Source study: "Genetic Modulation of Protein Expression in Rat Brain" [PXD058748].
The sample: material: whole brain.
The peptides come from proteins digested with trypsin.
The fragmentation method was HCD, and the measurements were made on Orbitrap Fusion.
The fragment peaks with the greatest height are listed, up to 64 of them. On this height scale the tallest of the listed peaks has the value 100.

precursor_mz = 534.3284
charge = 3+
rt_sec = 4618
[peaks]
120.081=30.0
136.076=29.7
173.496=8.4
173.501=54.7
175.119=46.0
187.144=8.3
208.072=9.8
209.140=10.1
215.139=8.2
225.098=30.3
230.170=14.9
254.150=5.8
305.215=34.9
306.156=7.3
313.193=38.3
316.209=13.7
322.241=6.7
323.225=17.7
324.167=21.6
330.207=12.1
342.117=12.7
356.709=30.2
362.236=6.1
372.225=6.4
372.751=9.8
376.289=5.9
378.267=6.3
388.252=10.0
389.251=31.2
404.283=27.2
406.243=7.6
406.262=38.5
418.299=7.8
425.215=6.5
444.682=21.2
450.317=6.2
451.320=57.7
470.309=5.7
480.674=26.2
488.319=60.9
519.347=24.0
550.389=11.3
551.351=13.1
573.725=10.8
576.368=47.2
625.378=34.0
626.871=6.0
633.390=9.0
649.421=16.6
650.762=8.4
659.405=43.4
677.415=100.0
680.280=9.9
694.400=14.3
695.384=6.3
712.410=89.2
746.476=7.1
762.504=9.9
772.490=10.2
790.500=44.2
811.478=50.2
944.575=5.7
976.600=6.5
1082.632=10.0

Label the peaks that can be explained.
- b4, 677.415
- y6, 712.410
- y4, 488.319
- y7, 811.478
- b3, 576.368
- y1, 175.119
- b5, 790.500
- b4-H2O, 659.405
- b1, 406.262
- y5++, 313.193
- whole tag, 305.215
- y5, 625.378
- y3, 389.251
- SH internal, 225.098
- y6++, 356.709
- b2, 519.347
- VSH internal, 324.167
- a4, 649.421
- y6-H2O, 694.400
- b5-H2O, 772.490
- y10, 1082.632
- a5, 762.504
- TL-CO internal, 187.144
- TL internal, 215.139
- y7++, 406.243
- VSH-H2O internal, 306.156
- SHVT internal, 425.215
- b7, 976.600
- y3-NH3, 372.225
- y6-NH3, 695.384
- a1, 378.267
- y4-H2O, 470.309

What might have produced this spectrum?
{"(tmtpro)-TLGTLVSHVTLR": "99%"}

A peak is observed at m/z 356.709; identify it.
You are looking at y6++ at m/z 356.709, which corresponds to the last 6 residues (SHVTLR), charge 2+.

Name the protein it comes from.
Stalled ribosome sensor GCN1 (Gcn1, F1LRI5), residues 915 to 926; the same sequence is also encoded elsewhere (other genes: 1).